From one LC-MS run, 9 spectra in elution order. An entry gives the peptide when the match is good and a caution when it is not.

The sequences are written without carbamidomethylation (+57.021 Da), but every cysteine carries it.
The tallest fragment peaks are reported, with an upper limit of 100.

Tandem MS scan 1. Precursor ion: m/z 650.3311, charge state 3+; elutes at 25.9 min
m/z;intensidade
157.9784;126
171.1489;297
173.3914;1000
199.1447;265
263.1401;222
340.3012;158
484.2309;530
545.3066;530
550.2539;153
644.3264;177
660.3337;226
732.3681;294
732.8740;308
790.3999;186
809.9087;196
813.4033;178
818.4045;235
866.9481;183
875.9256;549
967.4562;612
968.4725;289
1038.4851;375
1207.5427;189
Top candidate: VVDGPW[+15.9949]KLQSYDPTTAR
Match confidence: very weak, 35%
Other possibilities: VVDGP[+15.9949]WKLQSYDPTTAR - very weak, 5%
Peak assignments, assuming the first: 875.93 [y15^2+] | 545.31 [y5] | 1038.49 [y9] | 732.87 [y12-18^2+ isotope] | 171.15 [a2] | 732.37 [y12-18^2+] | 199.14 [b2] | 818.40 [y14^2+] | 660.33 [y6] | 644.33 [precursor-18^3+]

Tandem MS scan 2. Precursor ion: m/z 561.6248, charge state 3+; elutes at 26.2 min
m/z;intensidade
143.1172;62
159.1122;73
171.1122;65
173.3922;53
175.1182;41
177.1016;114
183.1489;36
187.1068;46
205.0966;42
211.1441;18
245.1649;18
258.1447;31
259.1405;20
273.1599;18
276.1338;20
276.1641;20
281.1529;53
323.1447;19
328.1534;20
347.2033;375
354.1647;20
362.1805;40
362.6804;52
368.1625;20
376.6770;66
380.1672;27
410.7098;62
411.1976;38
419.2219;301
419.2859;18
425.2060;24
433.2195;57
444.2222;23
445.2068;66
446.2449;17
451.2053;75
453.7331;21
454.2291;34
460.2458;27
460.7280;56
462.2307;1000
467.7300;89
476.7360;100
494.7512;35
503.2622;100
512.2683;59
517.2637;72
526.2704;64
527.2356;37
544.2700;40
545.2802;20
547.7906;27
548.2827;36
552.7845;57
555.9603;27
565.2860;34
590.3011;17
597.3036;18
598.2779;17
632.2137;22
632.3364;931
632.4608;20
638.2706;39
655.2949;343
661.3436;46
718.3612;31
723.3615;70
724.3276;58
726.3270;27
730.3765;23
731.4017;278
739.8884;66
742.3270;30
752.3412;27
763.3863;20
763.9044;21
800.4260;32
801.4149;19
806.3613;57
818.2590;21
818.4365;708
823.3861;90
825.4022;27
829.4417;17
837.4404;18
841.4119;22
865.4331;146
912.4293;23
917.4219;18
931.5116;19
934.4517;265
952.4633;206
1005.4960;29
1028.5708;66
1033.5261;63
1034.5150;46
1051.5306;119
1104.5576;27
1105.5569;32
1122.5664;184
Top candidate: GFANHQPLSVAVN[+0.9840]ATR
Match confidence: very strong, 99%
Source protein: Transport permease protein (drrB, A0A0D8FX84) | Protein's organism: Ferrimicrobium acidiphilum
Peak assignments: 462.23 [y4] | 632.34 [y6] | 818.44 [y8] | 347.20 [y3] | 655.29 [b6] | 731.40 [y7] | 934.45 [b9-18] | 952.46 [b9] | 1122.57 [b11] | 865.43 [b8] | 1051.53 [b10] | 177.10 [a2] | 476.74 [b9^2+] | 467.73 [b9-18^2+] | 451.21 [internal ANHQ] | 159.11 [internal SV-28] | 517.26 [b10-18^2+] | 1028.57 [y10] | 739.89 [y14^2+] | 445.21 [y4-17] | 376.68 [b7^2+] | 171.11 [internal VA] | 526.27 [b10^2+] | 1033.53 [b10-18] | 143.12 [internal VA-28] | 433.22 [b8^2+] | 552.78 [b11-18^2+] | 281.15 [y5^2+] | 187.11 [internal SV] | 205.10 [b2] | 175.12 [y1] | 544.27 [y5-17] | 638.27 [b6-17] | 527.24 [b5] | 183.15 [internal PL-28] | 800.43 [y8-18] | 1105.56 [b11-18 isotope] | 258.14 [internal SVA] | 752.34 [b7] | 1104.56 [b11-18] | 380.17 [internal NHQ] | 444.22 [y4-18] | 328.15 [b6^2+] | 368.16 [b7-17^2+] | 259.14 [y2-17] | 276.16 [y2] | 276.13 [b3] | 931.51 [y9] | 801.41 [y8-17] | 323.14 [internal ANH] | 837.44 [a8] | 211.14 [internal PL]

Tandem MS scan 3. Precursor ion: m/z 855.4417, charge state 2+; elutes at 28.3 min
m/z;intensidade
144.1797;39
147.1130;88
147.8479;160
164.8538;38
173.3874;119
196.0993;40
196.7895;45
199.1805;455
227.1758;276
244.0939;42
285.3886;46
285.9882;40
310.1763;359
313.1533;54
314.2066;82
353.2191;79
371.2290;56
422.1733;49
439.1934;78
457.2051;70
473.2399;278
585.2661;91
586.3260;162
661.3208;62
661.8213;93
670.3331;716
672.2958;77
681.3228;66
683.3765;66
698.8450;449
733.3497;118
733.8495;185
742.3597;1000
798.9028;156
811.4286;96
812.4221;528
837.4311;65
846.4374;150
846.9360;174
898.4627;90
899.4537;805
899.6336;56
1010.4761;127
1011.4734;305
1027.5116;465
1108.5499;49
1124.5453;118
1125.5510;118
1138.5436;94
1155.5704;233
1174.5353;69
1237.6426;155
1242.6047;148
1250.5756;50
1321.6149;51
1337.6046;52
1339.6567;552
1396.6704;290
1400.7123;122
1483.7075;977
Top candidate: IISGPSQQSPELYYK
Match confidence: very strong, 99%
Source protein: Protein translocase subunit SecA (secA, A0A0D8FVV7) | Protein's organism: Ferrimicrobium acidiphilum
Peak assignments: 742.36 [y13^2+] | 1483.71 [y13] | 899.45 [y7] | 670.33 [y11^2+] | 1339.66 [y11] | 812.42 [y6] | 1027.51 [y8] | 199.18 [a2] | 698.85 [y12^2+] | 310.18 [y2] | 1396.67 [y12] | 473.24 [y3] | 227.18 [b2] | 1155.57 [y9] | 733.85 [y13-17^2+] | 846.94 [precursor-17^2+] | 586.33 [y4] | 798.90 [y14^2+] | 1237.64 [b12] | 846.44 [precursor-18^2+] | 1242.60 [y10] | 1010.48 [y8-17] | 1400.71 [b13] | 733.35 [y13-18^2+] | 811.43 [b8] | 1138.54 [y9-17] | 661.82 [y11-17^2+] | 898.46 [b9] | 147.11 [y1] | 314.21 [b3] | 353.22 [b4-18] | 683.38 [b7] | 661.32 [y11-18^2+] | 371.23 [b4] | 313.15 [internal PSQ]

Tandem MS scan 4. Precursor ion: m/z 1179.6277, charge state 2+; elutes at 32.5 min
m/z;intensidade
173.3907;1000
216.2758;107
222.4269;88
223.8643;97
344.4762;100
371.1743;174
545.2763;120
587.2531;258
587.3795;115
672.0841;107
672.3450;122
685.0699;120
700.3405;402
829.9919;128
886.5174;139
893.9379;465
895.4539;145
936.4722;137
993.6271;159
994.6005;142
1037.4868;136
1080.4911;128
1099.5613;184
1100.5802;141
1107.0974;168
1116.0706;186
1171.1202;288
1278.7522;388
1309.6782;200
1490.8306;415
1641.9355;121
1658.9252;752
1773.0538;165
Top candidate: CPLTDLPAPN[+0.9840]GQVPQ[+0.9840]RPALAIK
Match confidence: weak, 45%
Other possibilities: CPLTDLPAPN[+0.9840]GQ[+0.9840]VPQRPALAIK - weak, 45%
Source protein: Putative lipoprotein YerB (yerB, A0A0D8FX20) | Protein's organism: Ferrimicrobium acidiphilum
Peak assignments, assuming the first: 1658.93 [y16] | 1490.83 [y14] | 700.34 [b6] | 1278.75 [y12] | 1171.12 [precursor-17^2+] | 587.25 [b5] | 371.17 [b3] | 994.60 [y9] | 886.52 [y17^2+] | 1080.49 [b10]

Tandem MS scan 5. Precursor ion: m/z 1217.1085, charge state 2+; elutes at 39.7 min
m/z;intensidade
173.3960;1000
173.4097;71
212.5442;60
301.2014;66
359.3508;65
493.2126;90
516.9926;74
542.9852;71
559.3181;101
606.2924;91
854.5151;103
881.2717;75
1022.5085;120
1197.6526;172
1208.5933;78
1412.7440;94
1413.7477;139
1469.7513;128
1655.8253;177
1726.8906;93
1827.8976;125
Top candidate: DMVFITAGEGGGTGTGGAPVVAEIAR
Match confidence: strong, 90%
Source protein: Cell division protein FtsZ (ftsZ, A0A0D8FTN2) | Protein's organism: Ferrimicrobium acidiphilum
Peak assignments: 1655.83 [y19] | 1197.65 [y13] | 1413.75 [y16 isotope] | 1469.75 [y17] | 1827.90 [y21] | 854.52 [y8] | 559.32 [y5] | 1412.74 [y16] | 1726.89 [y20] | 606.29 [b5] | 493.21 [b4] | 1208.59 [precursor-17^2+]

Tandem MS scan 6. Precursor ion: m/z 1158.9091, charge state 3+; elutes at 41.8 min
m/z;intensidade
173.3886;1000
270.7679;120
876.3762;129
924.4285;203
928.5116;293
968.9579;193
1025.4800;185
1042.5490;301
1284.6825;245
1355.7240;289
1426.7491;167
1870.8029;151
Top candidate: ASIWHGEEENDQLNQLAIAAELNPEEISVVR
Match confidence: weak, 60%
Peak assignments: 1042.55 [y9] | 928.51 [y8] | 1355.72 [y12] | 1284.68 [y11] | 924.43 [b16-17^2+] | 1426.75 [y13] | 876.38 [b15^2+]

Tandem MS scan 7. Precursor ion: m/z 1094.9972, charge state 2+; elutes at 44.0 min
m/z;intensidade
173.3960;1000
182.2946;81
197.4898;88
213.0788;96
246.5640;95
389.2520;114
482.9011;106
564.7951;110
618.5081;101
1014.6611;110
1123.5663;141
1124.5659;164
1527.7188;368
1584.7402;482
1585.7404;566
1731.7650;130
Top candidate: VGGDEFGPFCTFDEEILTR
Match confidence: weak, 60%
Peak assignments: 1585.74 [y13 isotope] | 1584.74 [y13] | 1527.72 [y12] | 1124.57 [y9 isotope] | 1123.57 [y9] | 389.25 [y3]

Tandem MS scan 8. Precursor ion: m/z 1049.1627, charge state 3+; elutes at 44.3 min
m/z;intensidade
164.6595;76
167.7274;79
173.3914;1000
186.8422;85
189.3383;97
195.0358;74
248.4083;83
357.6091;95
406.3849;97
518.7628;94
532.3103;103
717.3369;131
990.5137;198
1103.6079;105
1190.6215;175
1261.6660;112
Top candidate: GSTISGDVYSDPSN[+0.9840]PAATYASLTEN[+0.9840]LSALNK
Match confidence: weak, 45%
Peak assignments: 990.51 [y9] | 1190.62 [y11] | 717.34 [b8] | 1261.67 [y12] | 1103.61 [y10] | 532.31 [y5]

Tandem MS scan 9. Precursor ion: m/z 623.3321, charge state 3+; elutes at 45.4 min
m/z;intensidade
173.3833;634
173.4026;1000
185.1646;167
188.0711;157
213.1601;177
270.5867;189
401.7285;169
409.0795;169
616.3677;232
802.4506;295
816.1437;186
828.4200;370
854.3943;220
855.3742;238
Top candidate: VLPVAQEAEEWAN[+0.9840]IVAK
Match confidence: weak, 55%
Peak assignments: 828.42 [y15^2+] | 802.45 [y7] | 616.37 [y6] | 213.16 [b2] | 401.73 [y7^2+] | 185.16 [a2]

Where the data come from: The sample is from Ferrimicrobium acidiphilum DSM 19497. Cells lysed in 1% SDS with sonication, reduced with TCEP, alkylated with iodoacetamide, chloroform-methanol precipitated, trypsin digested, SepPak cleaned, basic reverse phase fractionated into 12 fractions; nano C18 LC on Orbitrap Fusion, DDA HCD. Conditions of this sample: run type: fraction series; strain: DSM 19497; material: cells; fraction: basic reverse phase fraction 09. Digestion protease: trypsin. Setup: Orbitrap Fusion, HCD.